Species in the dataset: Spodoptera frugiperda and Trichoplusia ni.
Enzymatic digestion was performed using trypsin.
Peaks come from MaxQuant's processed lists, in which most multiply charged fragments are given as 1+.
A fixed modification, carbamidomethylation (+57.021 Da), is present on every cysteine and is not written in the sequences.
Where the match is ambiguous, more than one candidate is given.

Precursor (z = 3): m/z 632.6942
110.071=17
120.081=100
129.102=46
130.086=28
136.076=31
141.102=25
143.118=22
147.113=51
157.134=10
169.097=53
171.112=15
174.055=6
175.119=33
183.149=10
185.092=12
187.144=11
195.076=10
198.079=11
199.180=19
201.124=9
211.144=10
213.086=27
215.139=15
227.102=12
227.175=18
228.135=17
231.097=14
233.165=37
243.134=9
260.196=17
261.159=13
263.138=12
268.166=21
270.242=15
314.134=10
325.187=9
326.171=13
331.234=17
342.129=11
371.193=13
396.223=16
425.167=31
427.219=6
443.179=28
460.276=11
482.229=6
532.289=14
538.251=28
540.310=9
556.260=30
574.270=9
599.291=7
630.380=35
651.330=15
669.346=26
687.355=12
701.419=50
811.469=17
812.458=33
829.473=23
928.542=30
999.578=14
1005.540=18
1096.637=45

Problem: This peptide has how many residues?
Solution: Its length is 18 residues.

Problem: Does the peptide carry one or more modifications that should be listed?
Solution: No, none to report.

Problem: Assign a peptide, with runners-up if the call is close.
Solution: ETETILLPAVQAGLEALK
ID confidence: firm, 99%

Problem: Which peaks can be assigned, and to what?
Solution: 147.113 y_1; 260.196 y_2; 331.234 y_3; 460.276 y_4; 630.380 y_6; 701.419 y_7; 829.473 y_8; 928.542 y_9; 999.578 y_10; 1096.637 y_11; 231.097 b_2; 574.270 b_5; 687.355 b_6; 129.102 y_1-H2O; 130.086 y_1-NH3; 811.469 y_8-H2O; 812.458 y_8-NH3; 540.310 y_11-NH3 2+; 213.086 b_2-H2O; 342.129 b_3-H2O; 443.179 b_4-H2O; 556.260 b_5-H2O; 669.346 b_6-H2O; 268.166 internal PAV; 371.193 internal AGLE; 396.223 internal PAVQ